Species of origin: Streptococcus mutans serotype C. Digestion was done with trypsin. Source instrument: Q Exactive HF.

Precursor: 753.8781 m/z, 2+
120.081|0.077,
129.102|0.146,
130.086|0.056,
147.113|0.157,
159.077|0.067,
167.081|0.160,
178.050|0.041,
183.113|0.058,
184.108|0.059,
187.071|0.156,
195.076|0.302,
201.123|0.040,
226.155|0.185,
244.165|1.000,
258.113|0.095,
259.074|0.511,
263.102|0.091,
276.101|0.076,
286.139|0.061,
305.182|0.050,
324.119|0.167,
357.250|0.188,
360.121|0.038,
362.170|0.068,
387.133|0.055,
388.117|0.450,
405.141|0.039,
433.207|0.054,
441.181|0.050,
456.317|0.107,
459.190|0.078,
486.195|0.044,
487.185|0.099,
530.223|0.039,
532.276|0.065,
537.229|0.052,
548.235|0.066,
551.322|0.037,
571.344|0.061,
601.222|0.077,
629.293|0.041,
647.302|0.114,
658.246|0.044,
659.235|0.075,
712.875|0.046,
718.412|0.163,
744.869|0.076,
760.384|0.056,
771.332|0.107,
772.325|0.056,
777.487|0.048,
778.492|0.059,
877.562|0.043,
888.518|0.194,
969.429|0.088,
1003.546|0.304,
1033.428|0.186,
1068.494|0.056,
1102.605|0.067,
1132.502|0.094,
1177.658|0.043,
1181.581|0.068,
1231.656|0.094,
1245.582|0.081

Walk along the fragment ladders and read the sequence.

Precursor neutral mass is 1505.742 Da (m/z 753.8781, charge state 2+).

y ions read from the C-terminal end; the starting point is water plus a proton (19.018):
y1 147.113: +128.095 = K
y2 244.165: +97.052 = P
y3 357.250: +113.085 = L/I
y4 456.317: +99.067 = V
y5 571.344: +115.027 = D
y6 718.412: +147.068 = F
y8 888.518: +170.106 = perhaps A + V, or G + L/I (order unknown)
y9 1003.546: +115.028 = D
y10 1102.605: +99.059 = V
y11 1231.656: +129.051 = E
Intact peptide (MH+) less the final y ion: 275.09 = perhaps M(+15.99) + Q (order unknown)

b ions in order from the N-terminus, measured from a proton (1.007):
b2 276.101: +275.094 = perhaps M(+15.99) + Q (order unknown)
b3 405.141: +129.040 = E

So far the sequence reads [gap 275.094]EVD[gap 170.106]FDVLPK, with masses in place of the unread parts. I and L are not distinguished.

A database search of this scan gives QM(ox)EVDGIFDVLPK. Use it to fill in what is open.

QM(ox) accounts for the 275.094 gap (calc. 275.094).
GI accounts for the 170.106 gap (calc. 170.106).
Total: 1505.744 Da calculated, 1505.742 Da from the precursor.

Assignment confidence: 99%
Fragment matches: 120.08 [immonium F], 129.10 [y1-H2O], 130.09 [y1-NH3], 147.11 [y1], 226.16 [y2-H2O], 244.17 [y2], 259.07 [b2-NH3], 263.10 [internal-FD], 276.10 [b2], 286.14 [internal-DGI], 357.25 [y3], 362.17 [internal-FDV], 387.13 [b3-H2O], 388.12 [b3-NH3], 405.14 [b3], 433.21 [internal-DGIF], 456.32 [y4], 487.19 [b4-NH3], 571.34 [y5], 601.22 [b5-H2O], 658.25 [b6-H2O], 659.24 [b6-NH3], 718.41 [y6], 744.87 [p-H2O^2+], 771.33 [b7-H2O], 772.33 [b7-NH3], 888.52 [y8], 1003.55 [y9], 1033.43 [b9-H2O], 1102.61 [y10], 1132.50 [b10-H2O], 1231.66 [y11], 1245.58 [b11-H2O]